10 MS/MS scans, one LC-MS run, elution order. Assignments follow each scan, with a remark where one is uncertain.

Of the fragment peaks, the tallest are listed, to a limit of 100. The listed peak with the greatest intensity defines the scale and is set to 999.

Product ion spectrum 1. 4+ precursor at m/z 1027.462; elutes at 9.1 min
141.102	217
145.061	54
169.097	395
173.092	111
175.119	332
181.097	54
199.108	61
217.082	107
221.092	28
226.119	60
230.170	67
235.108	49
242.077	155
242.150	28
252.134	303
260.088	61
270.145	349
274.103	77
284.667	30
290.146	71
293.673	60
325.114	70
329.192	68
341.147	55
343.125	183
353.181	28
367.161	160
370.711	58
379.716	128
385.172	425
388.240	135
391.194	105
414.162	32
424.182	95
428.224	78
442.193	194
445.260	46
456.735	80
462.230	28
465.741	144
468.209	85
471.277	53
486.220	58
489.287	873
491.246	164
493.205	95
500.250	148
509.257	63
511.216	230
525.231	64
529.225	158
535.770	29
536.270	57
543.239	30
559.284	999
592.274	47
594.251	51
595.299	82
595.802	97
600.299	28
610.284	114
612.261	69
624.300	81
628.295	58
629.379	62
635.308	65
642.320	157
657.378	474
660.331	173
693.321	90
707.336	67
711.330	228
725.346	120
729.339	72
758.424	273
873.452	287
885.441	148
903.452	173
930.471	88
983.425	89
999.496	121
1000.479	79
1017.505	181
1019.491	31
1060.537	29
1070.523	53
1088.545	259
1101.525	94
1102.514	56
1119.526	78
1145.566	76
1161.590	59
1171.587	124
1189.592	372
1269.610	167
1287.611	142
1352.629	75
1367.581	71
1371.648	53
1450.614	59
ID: [TMT6plex]-SATPATDGSATPATDGSVTPATDGSIT[Phospho]PATDGS[Phospho]VTPATDR
Chance of being right: 45%
Lower-ranked matches: [TMT6plex]-SATPATDGSATPATDGSVTPATDGSIT[Phospho]PATDGSVT[Phospho]PATDR (prob. 30%); [TMT6plex]-SATPATDGSATPATDGSVT[Phospho]PATDGSITPATDGS[Phospho]VTPATDR (prob. 5%); something unlisted (prob. 20%)
The fragments leave the site open.
Measured neutral mass: 4105.819 Da
Fragment matches (first sequence): internal PA-CO 141.10, internal GS 145.06, internal PA 169.10, internal AT 173.09, y_1 175.12, internal TP-H2O 181.10, internal TP 199.11, internal TD 217.08, whole tag 230.17, internal DGS-H2O 242.08, internal ATP-H2O 252.13, internal DGS 260.09, internal ATP 270.15, internal TDG 274.10, y_2 290.15, internal PATD 385.17, b_2 388.24, y_3 391.19, internal PATDG 442.19, y_4 462.23, b_3-H2O 471.28, b_3 489.29, internal PATDGS 529.23, y_5 559.28, a_5 629.38, y_13-H3PO4²⁺ 635.31, y_6-H2O 642.32, b_5 657.38, y_6 660.33, b_6 758.42, b_7 873.45, y_9-H3PO4 885.44, b_8 930.47, y_9 983.43, b_9-H2O 999.50, y_10-H3PO4 1000.48, b_9 1017.51, b_10-H2O 1070.52, b_10 1088.55, y_11-H3PO4 1101.53, a_11 1161.59, b_11-H2O 1171.59, b_11 1189.59, y_13-H3PO4 1269.61, y_13 1367.58, y_14-H3PO4 1450.61

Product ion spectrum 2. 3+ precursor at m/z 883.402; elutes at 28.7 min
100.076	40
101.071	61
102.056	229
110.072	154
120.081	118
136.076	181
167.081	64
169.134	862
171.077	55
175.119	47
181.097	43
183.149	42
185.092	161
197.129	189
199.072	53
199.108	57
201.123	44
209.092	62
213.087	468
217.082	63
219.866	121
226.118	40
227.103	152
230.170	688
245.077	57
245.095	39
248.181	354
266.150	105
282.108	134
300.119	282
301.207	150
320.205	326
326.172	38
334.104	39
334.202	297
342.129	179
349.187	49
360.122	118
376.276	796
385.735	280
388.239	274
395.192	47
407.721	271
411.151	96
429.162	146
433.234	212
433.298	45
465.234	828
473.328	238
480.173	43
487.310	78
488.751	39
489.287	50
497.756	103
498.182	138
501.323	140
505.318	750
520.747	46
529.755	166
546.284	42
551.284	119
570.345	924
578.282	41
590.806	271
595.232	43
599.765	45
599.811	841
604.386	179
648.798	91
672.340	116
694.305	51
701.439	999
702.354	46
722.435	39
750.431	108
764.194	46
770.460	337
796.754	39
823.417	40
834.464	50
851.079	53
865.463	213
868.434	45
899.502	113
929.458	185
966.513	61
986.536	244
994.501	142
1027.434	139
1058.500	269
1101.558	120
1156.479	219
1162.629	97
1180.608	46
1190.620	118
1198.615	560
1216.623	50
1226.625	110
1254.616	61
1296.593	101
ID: [TMT6plex]-ASLS[Phospho]PM[Oxidation]DEPVPDSES[Phospho]PVEK[TMT6plex]
Chance of being right: 99%
Elemental formula: C101[13C]8H178N22[15N]2O45P2S
Matched intensity: 67%
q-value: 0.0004
Organism: Mus musculus
Measured neutral mass: 2647.184 Da
Fragment matches: imm E 102.06, internal PV-CO 169.13, internal PD-CO 185.09, internal PV 197.13, internal SE-H2O 199.07, internal EP-CO 199.11, internal SL 201.12, internal EP-H2O 209.09, internal PD 213.09, internal SE 217.08, internal EP 227.10, whole tag 230.17, internal DE 245.08, internal PM[Oxidation] 245.10, internal PDS-H2O 282.11, internal PDS 300.12, b_1 301.21, internal EPV 326.17, internal DEP 342.13, internal PM[Oxidation]D 360.12, y_1 376.28, y_5-H3PO4²⁺ 385.74, b_2 388.24, internal PDSE 429.16, a_3 473.33, y_2-H2O 487.31, b_3 501.32, y_2 505.32, y_8-H3PO4²⁺ 551.28, b_4-H3PO4 570.35, y_9-H3PO4²⁺ 599.81, y_3 604.39, y_9²⁺ 648.80, y_4 701.44, y_5-H3PO4 770.46, y_5 868.43, y_6-H3PO4 899.50, b_7-H3PO4 929.46, y_7-H3PO4 986.54, b_7 1027.43, b_8-H3PO4 1058.50, y_8-H3PO4 1101.56, b_8 1156.48, y_9-H3PO4 1198.62, b_10-H3PO4 1254.62, y_9 1296.59

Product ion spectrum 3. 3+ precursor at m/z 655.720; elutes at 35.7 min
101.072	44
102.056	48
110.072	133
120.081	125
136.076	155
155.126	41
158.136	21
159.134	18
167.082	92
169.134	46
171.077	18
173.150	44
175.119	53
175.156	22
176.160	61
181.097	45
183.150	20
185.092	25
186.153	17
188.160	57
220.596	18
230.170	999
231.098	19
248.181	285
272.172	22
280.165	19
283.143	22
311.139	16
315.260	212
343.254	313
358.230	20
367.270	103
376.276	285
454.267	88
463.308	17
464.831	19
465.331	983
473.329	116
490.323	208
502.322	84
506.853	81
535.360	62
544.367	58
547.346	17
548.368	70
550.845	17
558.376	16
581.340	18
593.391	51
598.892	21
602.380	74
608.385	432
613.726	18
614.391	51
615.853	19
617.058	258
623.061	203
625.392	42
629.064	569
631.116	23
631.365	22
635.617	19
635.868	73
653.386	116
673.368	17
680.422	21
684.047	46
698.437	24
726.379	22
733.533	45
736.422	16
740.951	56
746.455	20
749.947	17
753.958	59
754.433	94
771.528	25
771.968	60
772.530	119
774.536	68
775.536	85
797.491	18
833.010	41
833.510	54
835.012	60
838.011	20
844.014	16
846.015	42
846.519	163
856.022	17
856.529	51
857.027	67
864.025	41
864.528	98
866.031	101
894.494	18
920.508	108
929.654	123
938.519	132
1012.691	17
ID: [TMT6plex]-IFYTTT[Phospho]PVK[TMT6plex]K[TMT6plex]
Chance of being right: 95%
Elemental formula: C82[13C]12H153N15[15N]3O24P
Matched intensity: 46%
Organism: Mus musculus
Measured neutral mass: 1964.138 Da
Fragment matches: imm F 120.08, imm Y 136.08, whole tag 230.17, a_1 315.26, b_1 343.25, y_2²⁺ 367.27, y_1 376.28, y_4²⁺ 465.33, b_2 490.32, y_5-H3PO4²⁺ 506.85, p-H3PO4³⁺ 623.06, a_3 625.39, b_3 653.39, y_2 733.53, b_4-H2O 736.42, b_9-H3PO4²⁺ 746.46, b_4 754.43, y_4 929.65, b_6-H3PO4 938.52, y_5-H3PO4 1012.69

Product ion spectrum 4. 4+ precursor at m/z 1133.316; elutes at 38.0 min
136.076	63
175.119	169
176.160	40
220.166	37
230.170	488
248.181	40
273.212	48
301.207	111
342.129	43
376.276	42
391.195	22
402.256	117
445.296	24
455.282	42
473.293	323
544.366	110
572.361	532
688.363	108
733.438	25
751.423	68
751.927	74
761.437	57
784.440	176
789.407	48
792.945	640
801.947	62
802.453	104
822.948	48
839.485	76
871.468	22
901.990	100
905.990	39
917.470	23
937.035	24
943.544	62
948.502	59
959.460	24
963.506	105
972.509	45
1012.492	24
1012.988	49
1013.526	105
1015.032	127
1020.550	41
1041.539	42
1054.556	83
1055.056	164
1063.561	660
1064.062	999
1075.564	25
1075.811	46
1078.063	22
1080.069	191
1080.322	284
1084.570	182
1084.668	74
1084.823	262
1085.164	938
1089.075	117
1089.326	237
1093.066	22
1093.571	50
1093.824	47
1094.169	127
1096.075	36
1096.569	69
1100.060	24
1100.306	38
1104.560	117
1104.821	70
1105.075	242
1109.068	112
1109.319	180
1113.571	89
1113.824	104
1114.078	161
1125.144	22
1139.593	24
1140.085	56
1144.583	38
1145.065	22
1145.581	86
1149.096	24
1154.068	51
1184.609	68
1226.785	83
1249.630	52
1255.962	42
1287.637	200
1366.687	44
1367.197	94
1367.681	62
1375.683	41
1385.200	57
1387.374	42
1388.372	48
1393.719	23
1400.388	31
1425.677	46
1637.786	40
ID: [TMT6plex]-ATAVPDSLC[Carbamidomethyl]K[TMT6plex]T[Phospho]PEDIST[Phospho]PPEGTK[TMT6plex]PC[Carbamidomethyl]LQTPVTSER
Chance of being right: 75%
Lower-ranked matches: [TMT6plex]-ATAVPDSLC[Carbamidomethyl]K[TMT6plex]T[Phospho]PEDIS[Phospho]TPPEGTK[TMT6plex]PC[Carbamidomethyl]LQTPVTSER (prob. 20%)
The fragments leave the site open.
Organism: Mus musculus
Measured neutral mass: 4529.235 Da
Fragment matches (first sequence): y_1 175.12, whole tag 230.17, a_1 273.21, b_1 301.21, internal PED 342.13, y_3 391.20, b_2 402.26, a_3 445.30, b_3-H2O 455.28, b_3 473.29, a_4 544.37, b_4 572.36, y_6 688.36, b_10²⁺ 751.42, b_10²⁺ 13C 751.93, b_6 784.44, y_7 789.41, b_11-H3PO4²⁺ 792.95, y_12²⁺ 822.95, internal PPEGTK[TMT6plex] 839.49, b_7 871.47, y_14²⁺ 901.99, b_13-H3PO4²⁺ 905.99, y_8 917.47, b_14-H3PO4²⁺ 963.51, b_14²⁺ 1012.49, b_14²⁺ 13C 1012.99, y_9-NH3 1013.53, y_16²⁺ 1015.03, y_17-H2O²⁺ 1054.56, y_17-NH3²⁺ 1055.06, y_17²⁺ 1063.56, y_17²⁺ 13C 1064.06, y_18-H3PO4²⁺ 1105.08, b_9 1144.58, y_18-H2O²⁺ 1145.07, y_18²⁺ 1154.07, y_11 1287.64

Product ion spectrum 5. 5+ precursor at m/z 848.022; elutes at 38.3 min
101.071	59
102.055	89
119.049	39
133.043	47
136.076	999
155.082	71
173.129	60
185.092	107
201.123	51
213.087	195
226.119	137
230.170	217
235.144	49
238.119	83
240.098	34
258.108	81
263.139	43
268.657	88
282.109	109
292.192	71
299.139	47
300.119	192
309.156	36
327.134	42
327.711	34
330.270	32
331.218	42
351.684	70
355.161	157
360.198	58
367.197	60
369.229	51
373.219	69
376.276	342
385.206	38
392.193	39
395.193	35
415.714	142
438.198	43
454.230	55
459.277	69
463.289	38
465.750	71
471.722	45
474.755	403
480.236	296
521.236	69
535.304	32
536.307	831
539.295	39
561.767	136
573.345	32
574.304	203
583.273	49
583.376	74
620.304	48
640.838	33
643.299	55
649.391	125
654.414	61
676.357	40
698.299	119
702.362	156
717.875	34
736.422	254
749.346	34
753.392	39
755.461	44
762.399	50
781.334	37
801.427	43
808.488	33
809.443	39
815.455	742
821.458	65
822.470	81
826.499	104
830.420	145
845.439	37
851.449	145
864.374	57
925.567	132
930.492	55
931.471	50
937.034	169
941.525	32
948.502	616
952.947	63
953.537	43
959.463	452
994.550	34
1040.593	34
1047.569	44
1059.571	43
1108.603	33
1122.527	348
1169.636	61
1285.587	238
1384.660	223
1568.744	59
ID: [TMT6plex]-TQDQQEYYVTT[Phospho]PGAEVEDPQK[TMT6plex]ATAVPDSLC[Carbamidomethyl]K[TMT6plex]
Chance of being right: 80%
Lower-ranked matches: [TMT6plex]-TQDQQEYYVT[Phospho]TPGAEVEDPQK[TMT6plex]ATAVPDSLC[Carbamidomethyl]K[TMT6plex] (prob. 15%)
The fragments leave the site open.
Organism: Mus musculus
Measured neutral mass: 4235.074 Da
Fragment matches (first sequence): imm Q 101.07, imm E 102.06, imm C(cam) 133.04, imm Y 136.08, internal PG 155.08, internal VT-CO 173.13, internal DP-CO 185.09, internal VT 201.12, internal DP 213.09, internal PQ 226.12, whole tag 230.17, internal YV-CO 235.14, internal QE-H2O 240.10, internal QE 258.11, internal YV 263.14, y_2²⁺ 268.66, internal PDS-H2O 282.11, internal YY-CO 299.14, internal PDS 300.12, internal YY 327.13, b_1 331.22, internal PGAE 355.16, y_4-NH3²⁺ 360.20, y_1 376.28, internal PGAEV 454.23, b_2 459.28, y_6-H2O²⁺ 465.75, y_6²⁺ 474.76, y_2 536.31, b_3 574.30, internal PGAEVE 583.27, internal PQK[TMT6plex] 583.38, y_3 649.39, internal PQK[TMT6plex]A 654.41, b_4 702.36, y_4 736.42, internal PQK[TMT6plex]AT 755.46, internal PQK[TMT6plex]ATA 826.50, b_5 830.42, y_5 851.45, y_6-H2O 930.49, y_6-NH3 931.47, y_13²⁺ 937.03, y_6 948.50, b_6 959.46, y_14²⁺ 994.55, y_7 1047.57, y_16²⁺ 1108.60, b_7 1122.53, b_8 1285.59, b_9 1384.66, b_11-H3PO4 1568.74

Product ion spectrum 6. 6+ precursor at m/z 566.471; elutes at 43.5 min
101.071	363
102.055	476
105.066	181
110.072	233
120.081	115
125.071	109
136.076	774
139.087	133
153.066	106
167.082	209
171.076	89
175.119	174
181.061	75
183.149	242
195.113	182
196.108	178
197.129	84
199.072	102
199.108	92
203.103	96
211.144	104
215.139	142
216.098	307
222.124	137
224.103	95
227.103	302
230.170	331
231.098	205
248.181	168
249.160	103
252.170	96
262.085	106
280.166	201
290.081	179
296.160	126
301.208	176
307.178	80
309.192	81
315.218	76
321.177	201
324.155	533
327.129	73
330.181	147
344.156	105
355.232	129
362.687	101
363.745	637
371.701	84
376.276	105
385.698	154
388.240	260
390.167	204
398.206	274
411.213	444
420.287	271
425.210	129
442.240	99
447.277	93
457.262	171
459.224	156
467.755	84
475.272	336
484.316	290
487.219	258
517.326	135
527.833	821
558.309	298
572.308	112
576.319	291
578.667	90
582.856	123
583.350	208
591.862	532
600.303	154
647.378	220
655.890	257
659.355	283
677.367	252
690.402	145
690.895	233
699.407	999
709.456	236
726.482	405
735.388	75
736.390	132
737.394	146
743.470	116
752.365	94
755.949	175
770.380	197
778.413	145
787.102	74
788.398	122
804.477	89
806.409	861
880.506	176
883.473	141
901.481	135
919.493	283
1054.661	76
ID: [TMT6plex]-ASSTTELPPEYLTS[Phospho]PLSQQSQLPPK[TMT6plex]R
Chance of being right: 65%
Lower-ranked matches: [TMT6plex]-ASSTTELPPEYLT[Phospho]SPLSQQSQLPPK[TMT6plex]R (prob. 20%); [TMT6plex]-ASSTTELPPEY[Phospho]LTSPLSQQSQLPPK[TMT6plex]R (prob. 10%)
The fragments leave the site open.
Organism: Mus musculus
Measured neutral mass: 3392.782 Da
Fragment matches (first sequence): imm Q 101.07, imm E 102.06, imm Y 136.08, y_1 175.12, internal LP-CO 183.15, internal PP 195.11, internal LT-H2O 197.13, internal PE-CO 199.11, internal TT 203.10, internal LP 211.14, internal LT 215.14, internal SQ 216.10, internal PE 227.10, whole tag 230.17, internal TE 231.10, b_1 301.21, y_3²⁺ 315.22, internal PPE 324.16, internal SQQ 344.16, y_4-NH3²⁺ 355.23, y_4²⁺ 363.75, b_2 388.24, internal PEY 390.17, y_5²⁺ 420.29, a_3 447.28, b_3-H2O 457.26, b_3 475.27, y_6²⁺ 484.32, internal PPEY 487.22, y_7²⁺ 527.83, b_4-H2O 558.31, b_4 576.32, y_8-H2O²⁺ 582.86, y_8-NH3²⁺ 583.35, y_8²⁺ 591.86, internal PPEYL 600.30, y_9-NH3²⁺ 647.38, y_9²⁺ 655.89, b_5-H2O 659.36, b_5 677.37, y_10-H2O²⁺ 690.40, y_10-NH3²⁺ 690.90, y_10²⁺ 699.41, y_4-NH3 709.46, y_4 726.48, y_11²⁺ 755.95, a_6 778.41, b_6-H2O 788.40, y_12²⁺ 804.48, b_6 806.41, b_7-H2O 901.48, b_7 919.49, y_7 1054.66

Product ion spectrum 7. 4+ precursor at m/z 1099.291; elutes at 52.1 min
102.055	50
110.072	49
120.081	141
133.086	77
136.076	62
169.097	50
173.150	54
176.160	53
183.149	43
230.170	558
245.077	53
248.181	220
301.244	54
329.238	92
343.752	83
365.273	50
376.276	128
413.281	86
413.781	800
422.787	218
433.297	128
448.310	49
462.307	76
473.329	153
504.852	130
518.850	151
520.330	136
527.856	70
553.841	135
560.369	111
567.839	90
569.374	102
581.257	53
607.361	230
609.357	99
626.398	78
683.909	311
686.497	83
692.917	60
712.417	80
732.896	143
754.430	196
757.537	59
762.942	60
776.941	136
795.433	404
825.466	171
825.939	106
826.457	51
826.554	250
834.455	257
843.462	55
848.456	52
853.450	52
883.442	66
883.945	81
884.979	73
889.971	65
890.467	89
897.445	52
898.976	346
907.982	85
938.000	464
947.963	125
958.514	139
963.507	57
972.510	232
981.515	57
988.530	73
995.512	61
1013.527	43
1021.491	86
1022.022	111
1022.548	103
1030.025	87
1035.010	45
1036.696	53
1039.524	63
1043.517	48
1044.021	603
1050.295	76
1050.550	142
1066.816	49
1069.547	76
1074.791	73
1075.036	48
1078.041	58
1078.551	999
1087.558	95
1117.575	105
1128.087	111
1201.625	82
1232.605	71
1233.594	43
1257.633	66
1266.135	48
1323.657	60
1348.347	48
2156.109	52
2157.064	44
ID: [TMT6plex]-VK[TMT6plex]AS[Phospho]PITNDGEDEFVPS[Phospho]DGLDK[TMT6plex]DEYAFSSGK[TMT6plex]
Chance of being right: 99%
Elemental formula: C176[13C]16H299N39[15N]4O69P2
Matched intensity: 66%
Organism: Mus musculus
Measured neutral mass: 4393.135 Da
Fragment matches: imm E 102.06, imm F 120.08, imm Y 136.08, whole tag 230.17, internal ED 245.08, a_1 301.24, b_1 329.24, b_2²⁺ 343.75, y_1 376.28, b_4-H3PO4²⁺ 413.78, y_2 433.30, b_5-H3PO4²⁺ 462.31, b_6-H3PO4²⁺ 518.85, y_3 520.33, b_6²⁺ 567.84, b_7-H3PO4²⁺ 569.37, y_4 607.36, b_7-H2O²⁺ 609.36, b_8-H3PO4²⁺ 626.40, b_9-H3PO4²⁺ 683.91, b_2 686.50, b_10-H3PO4²⁺ 712.42, b_9²⁺ 732.90, y_5 754.43, b_3 757.54, b_11-H3PO4²⁺ 776.94, y_10²⁺ 795.43, y_6 825.47, b_4-H3PO4 826.55, b_12-H3PO4²⁺ 834.46, b_12²⁺ 883.44, b_12²⁺ 13C 883.95, b_13-H3PO4²⁺ 898.98, y_13²⁺ 938.00, b_13²⁺ 947.96, b_14-H3PO4²⁺ 972.51, y_7 988.53, y_14²⁺ 995.51, b_14²⁺ 1021.49, y_15-H3PO4²⁺ 1030.03, b_6-H3PO4 1036.70, p-H3PO4⁴⁺ 1074.79, p-H3PO4⁴⁺ 13C 1075.04, y_16-H3PO4²⁺ 1078.55, y_8 1117.58, y_17-H3PO4²⁺ 1128.09, y_18-H3PO4²⁺ 1201.63, y_9 1232.61, y_19-H3PO4²⁺ 1266.14, y_20-H3PO4²⁺ 1323.66, y_16-H3PO4 2156.11

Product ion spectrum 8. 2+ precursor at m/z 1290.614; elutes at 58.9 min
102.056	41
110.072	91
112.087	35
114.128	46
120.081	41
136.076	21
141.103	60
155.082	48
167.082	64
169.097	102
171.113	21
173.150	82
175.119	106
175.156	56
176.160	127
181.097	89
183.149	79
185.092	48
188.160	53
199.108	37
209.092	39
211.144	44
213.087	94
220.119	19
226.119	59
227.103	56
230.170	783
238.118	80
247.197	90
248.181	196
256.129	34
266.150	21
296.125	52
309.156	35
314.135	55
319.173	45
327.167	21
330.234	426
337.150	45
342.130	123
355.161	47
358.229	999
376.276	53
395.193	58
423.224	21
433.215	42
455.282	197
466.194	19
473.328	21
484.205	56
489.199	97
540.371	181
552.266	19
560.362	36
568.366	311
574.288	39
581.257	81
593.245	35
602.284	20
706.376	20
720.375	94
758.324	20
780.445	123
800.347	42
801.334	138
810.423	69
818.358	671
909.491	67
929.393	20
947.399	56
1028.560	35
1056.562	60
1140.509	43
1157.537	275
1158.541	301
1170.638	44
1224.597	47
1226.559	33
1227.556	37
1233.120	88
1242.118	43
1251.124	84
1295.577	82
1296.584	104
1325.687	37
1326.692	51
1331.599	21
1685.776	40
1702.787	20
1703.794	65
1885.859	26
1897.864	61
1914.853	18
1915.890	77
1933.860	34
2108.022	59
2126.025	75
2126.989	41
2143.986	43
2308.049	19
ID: [TMT6plex]-QPLPDEFLSS[Phospho]PLEPGAC[Carbamidomethyl]NGSR
Chance of being right: 70%
Lower-ranked matches: [TMT6plex]-QPLPDEFLS[Phospho]SPLEPGAC[Carbamidomethyl]NGSR (prob. 25%)
The fragments leave the site open.
Organism: Mus musculus
Measured neutral mass: 2579.213 Da
Fragment matches (first sequence): imm E 102.06, imm R-NH3 112.09, imm F 120.08, internal PG 155.08, y_1 175.12, internal PL-CO 183.15, internal PD-CO 185.09, internal EP-CO 199.11, internal EP-H2O 209.09, internal PL 211.14, internal PD 213.09, internal PGA 226.12, internal EP 227.10, whole tag 230.17, y_3 319.17, a_1 330.23, internal PDE 342.13, internal EPGA 355.16, b_1 358.23, internal PLPD 423.22, y_4 433.22, b_2 455.28, internal PDEF 489.20, a_3 540.37, internal PLPDE 552.27, b_3 568.37, y_5 593.25, internal PDEFL 602.28, b_5 780.45, y_8-H2O 800.35, y_8-NH3 801.33, y_8 818.36, b_6 909.49, y_9-H2O 929.39, y_9 947.40, a_7 1028.56, b_7 1056.56, y_11-NH3 1140.51, y_11 1157.54, y_11 13C 1158.54, y_12-H3PO4 1226.56, y_12-H3PO4 13C 1227.56, b_10-H3PO4 1325.69, b_10-H3PO4 13C 1326.69, y_16-H3PO4 1702.79, y_18-H3PO4 1914.85

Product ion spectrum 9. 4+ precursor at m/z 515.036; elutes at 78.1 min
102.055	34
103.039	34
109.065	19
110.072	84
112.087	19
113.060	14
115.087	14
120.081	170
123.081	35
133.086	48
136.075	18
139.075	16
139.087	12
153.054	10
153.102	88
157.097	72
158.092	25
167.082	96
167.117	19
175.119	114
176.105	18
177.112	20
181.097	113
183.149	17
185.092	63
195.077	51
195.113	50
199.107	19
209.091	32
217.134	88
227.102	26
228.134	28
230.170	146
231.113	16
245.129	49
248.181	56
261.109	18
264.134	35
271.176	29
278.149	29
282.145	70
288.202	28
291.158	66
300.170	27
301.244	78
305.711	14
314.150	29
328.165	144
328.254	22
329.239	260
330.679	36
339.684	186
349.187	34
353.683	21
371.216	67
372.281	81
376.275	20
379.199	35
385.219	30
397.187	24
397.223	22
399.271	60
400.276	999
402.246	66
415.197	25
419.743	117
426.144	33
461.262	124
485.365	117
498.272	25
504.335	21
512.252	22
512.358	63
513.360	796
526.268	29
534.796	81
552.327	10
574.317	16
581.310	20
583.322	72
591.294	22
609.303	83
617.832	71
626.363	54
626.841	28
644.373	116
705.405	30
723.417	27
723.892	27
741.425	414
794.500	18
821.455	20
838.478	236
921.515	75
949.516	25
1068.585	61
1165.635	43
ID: [TMT6plex]-VAIPPSPFT[Phospho]PPELNLR
Chance of being right: 99%
Elemental formula: C90[13C]4H151N21[15N]O27P
Matched intensity: 74%
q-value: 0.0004
Organism: Mus musculus
Measured neutral mass: 2056.115 Da
Fragment matches: imm E 102.06, imm R-NH3 112.09, imm F 120.08, internal PS-CO 157.10, y_1-NH3 158.09, internal PS-H2O 167.08, internal PP-CO 167.12, y_1 175.12, internal PS 185.09, internal PP 195.11, internal PE-CO 199.11, internal PE-H2O 209.09, internal PF-CO 217.13, internal PE 227.10, internal LN 228.13, whole tag 230.17, internal PF 245.13, internal PPS-H2O 264.13, y_2-NH3 271.18, internal PPS 282.15, y_2 288.20, a_1 301.24, b_1 329.24, y_6²⁺ 371.22, a_2 372.28, internal PPSP 379.20, y_3-NH3 385.22, b_2 400.28, y_3 402.25, y_7²⁺ 419.74, internal PFT[Phospho] 426.14, y_8-H3PO4²⁺ 461.26, a_3 485.37, b_3 513.36, internal PPSPF 526.27, y_9-H3PO4²⁺ 534.80, y_10-H3PO4²⁺ 583.32, y_5-H2O 626.36, y_11-H3PO4²⁺ 626.84, y_5 644.37, y_6-H2O 723.42, y_13-H3PO4²⁺ 723.89, y_6 741.43, b_6 794.50, y_7-NH3 821.46, y_7 838.48, y_8-H3PO4 921.52, y_9-H3PO4 1068.59, y_10-H3PO4 1165.64

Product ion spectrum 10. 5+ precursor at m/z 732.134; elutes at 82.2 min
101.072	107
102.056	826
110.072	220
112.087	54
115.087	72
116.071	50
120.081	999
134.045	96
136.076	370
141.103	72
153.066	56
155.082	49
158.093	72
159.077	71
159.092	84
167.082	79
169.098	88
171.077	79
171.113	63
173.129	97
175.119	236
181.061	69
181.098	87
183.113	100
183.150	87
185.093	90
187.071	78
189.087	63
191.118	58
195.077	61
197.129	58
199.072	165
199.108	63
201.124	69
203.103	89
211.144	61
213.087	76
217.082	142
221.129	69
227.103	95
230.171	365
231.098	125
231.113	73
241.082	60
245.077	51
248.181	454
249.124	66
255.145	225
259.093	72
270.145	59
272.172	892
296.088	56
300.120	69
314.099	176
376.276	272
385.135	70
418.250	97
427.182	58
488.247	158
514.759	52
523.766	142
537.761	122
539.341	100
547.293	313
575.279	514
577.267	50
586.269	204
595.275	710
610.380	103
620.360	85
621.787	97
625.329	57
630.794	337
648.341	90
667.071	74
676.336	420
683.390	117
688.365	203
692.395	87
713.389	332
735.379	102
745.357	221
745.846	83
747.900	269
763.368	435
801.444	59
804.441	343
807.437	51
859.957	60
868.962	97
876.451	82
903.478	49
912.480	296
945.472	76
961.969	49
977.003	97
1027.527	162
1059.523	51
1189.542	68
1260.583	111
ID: [TMT6plex]-STEESLS[Phospho]EDAFTESELS[Phospho]PIREELLSSEPR
Chance of being right: 99%
Elemental formula: C145[13C]4H241N36[15N]O65P2
Matched intensity: 63%
Organism: Mus musculus
Measured neutral mass: 3655.634 Da
Fragment matches: imm E 102.06, imm R-NH3 112.09, imm F 120.08, y_1-NH3 158.09, internal DA-CO 159.08, internal SL-CO 173.13, y_1 175.12, internal SL-H2O 183.11, internal PI-CO 183.15, internal DA 187.07, internal ES-CO 189.09, internal ES-H2O 199.07, internal EP-CO 199.11, internal SL 201.12, internal TE-CO 203.10, internal PI 211.14, internal TE-H2O 213.09, internal ES 217.08, internal FT-CO 221.13, internal EP 227.10, whole tag 230.17, internal TE 231.10, internal FT-H2O 231.11, internal EE-H2O 241.08, internal ED 245.08, internal FT 249.12, y_2-NH3 255.15, internal EE 259.09, y_2 272.17, b_2 418.25, y_4 488.25, b_3 547.29, y_5 575.28, internal PIREE 625.33, a_4 648.34, b_4 676.34, y_6 688.37, y_12²⁺ 713.39, b_5-H2O 745.36, y_13-H3PO4²⁺ 747.90, b_5 763.37, y_7 801.44, y_14-H3PO4²⁺ 804.44, y_15-H3PO4²⁺ 868.96, b_6 876.45, y_8-H2O 912.48, b_7-H3PO4 945.47, y_17-H3PO4²⁺ 977.00, y_18-H3PO4²⁺ 1027.53, y_9 1059.52, b_9-H3PO4 1189.54, b_10-H3PO4 1260.58

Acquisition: The sample analysed here came from Mus musculus. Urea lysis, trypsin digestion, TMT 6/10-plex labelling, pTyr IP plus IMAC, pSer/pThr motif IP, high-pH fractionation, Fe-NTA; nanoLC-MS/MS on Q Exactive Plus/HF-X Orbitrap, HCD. Recorded for this sample: method: TMT labelled, phosphopeptide enrichment, LC-MS/MS. Digestion protease: trypsin. Ion dissociation was performed by HCD.